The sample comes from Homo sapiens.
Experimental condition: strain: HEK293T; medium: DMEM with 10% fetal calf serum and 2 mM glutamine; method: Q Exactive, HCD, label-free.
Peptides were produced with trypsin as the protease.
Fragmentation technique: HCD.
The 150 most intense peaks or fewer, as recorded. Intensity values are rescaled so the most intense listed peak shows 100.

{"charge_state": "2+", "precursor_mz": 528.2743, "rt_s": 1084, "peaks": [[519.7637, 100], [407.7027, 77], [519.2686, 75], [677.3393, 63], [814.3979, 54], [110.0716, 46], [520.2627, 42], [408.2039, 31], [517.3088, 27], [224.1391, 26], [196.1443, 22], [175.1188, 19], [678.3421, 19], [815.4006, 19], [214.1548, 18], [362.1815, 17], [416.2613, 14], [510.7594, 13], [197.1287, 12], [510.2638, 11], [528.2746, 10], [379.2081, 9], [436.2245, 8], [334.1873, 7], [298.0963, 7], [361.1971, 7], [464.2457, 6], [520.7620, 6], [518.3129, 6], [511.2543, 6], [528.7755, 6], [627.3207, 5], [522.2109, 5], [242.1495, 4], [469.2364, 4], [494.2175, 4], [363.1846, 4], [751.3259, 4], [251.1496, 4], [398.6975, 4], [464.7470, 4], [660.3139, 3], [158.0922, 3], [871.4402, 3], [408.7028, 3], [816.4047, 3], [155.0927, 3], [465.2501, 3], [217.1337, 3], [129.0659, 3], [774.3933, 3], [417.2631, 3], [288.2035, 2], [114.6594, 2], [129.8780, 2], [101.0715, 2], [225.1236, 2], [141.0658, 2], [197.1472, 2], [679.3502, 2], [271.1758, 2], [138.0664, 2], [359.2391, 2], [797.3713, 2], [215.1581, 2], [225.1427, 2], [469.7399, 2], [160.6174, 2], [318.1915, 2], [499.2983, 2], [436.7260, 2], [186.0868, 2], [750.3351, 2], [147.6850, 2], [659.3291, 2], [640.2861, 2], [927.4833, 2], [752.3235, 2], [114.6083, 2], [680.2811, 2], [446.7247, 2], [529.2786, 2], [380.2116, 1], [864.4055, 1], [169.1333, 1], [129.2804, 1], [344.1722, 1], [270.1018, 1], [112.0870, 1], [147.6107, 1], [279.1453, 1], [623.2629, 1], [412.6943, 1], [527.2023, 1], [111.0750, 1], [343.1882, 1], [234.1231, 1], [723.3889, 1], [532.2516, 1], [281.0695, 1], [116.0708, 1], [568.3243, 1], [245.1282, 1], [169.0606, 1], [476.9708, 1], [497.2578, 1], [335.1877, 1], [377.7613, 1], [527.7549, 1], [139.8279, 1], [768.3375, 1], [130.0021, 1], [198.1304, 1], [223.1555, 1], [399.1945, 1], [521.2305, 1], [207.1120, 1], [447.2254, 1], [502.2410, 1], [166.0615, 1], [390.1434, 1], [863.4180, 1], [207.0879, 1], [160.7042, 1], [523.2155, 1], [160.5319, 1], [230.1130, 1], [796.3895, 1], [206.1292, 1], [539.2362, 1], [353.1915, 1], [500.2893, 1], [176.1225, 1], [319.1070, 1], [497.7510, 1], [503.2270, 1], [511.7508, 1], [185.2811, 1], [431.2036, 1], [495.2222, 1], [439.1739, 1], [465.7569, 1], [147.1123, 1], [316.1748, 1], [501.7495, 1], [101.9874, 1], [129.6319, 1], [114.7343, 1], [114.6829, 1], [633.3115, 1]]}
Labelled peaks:
* 175.1188 = y1
* 288.2035 = y2
* 359.2391 = y3
* 416.2613 = y4
* 517.3088 = y5
* 677.3393 = y6
* 814.3979 = y7
* 407.7027 = y7 2+
* 927.4833 = y8
* 464.2457 = y8 2+
* 242.1495 = b2
* 379.2081 = b3
* 539.2362 = b4
* 640.2861 = b5
* 768.3375 = b7
* 158.0922 = y1-NH3
* 271.1758 = y2-NH3
* 499.2983 = y5-H2O
* 659.3291 = y6-H2O
* 660.3139 = y6-NH3
* 796.3895 = y7-H2O
* 797.3713 = y7-NH3
* 398.6975 = y7-H2O 2+
* 224.1391 = b2-H2O
* 225.1236 = b2-NH3
* 361.1971 = b3-H2O
* 362.1815 = b3-NH3
* 521.2305 = b4-H2O
* 522.2109 = b4-NH3
* 623.2629 = b5-NH3
* 680.2811 = b6-NH3
* 750.3351 = b7-H2O
* 751.3259 = b7-NH3
* 863.4180 = b8-H2O
* 864.4055 = b8-NH3
* 101.0715 = a1
* 214.1548 = a2
* 519.2686 = parent-H2O 2+
* 519.7637 = parent-NH3 2+
* 528.2746 = parent 2+
* 129.0659 = int GA
* 223.1555 = int LH-CO
* 230.1130 = int TGA
* 251.1496 = int LH
* 270.1018 = int HC[+57.0215]-CO
* 298.0963 = int HC[+57.0215]
* 319.1070 = int C[+57.0215]TG
* 390.1434 = int C[+57.0215]TGA
* 110.0716 = H immonium
* 112.0870 = R-NH3 immonium
* 111.0750 = H immonium iso1
* 176.1225 = y1 iso1
* 215.1581 = a2 iso1
* 225.1427 = b2-H2O iso1
* 363.1846 = b3-NH3 iso1
* 380.2116 = b3 iso1
* 408.2039 = y7 2+ iso1
* 408.7028 = y7 2+ iso2
* 417.2631 = y4 iso1
* 464.7470 = y8 2+ iso1
* 465.2501 = y8 2+ iso2
* 518.3129 = y5 iso1
* 520.2627 = parent-NH3 2+ iso1
* 520.7620 = parent-NH3 2+ iso2
* 523.2155 = b4-NH3 iso1
* 528.7755 = parent 2+ iso1
* 529.2786 = parent 2+ iso2
* 678.3421 = y6 iso1
* 679.3502 = y6 iso2
* 752.3235 = b7-NH3 iso1
* 815.4006 = y7 iso1
* 816.4047 = y7 iso2
Peptide: QLHC[+57.0215]TGALR
Confidence in the match: 99%
Could also be: n/a
Modifications: carbamidomethylation on C4 | Formula: C43H74N16O13S | Monoisotopic mass: 1054.5342 Da | Precursor mass error: -0.1 ppm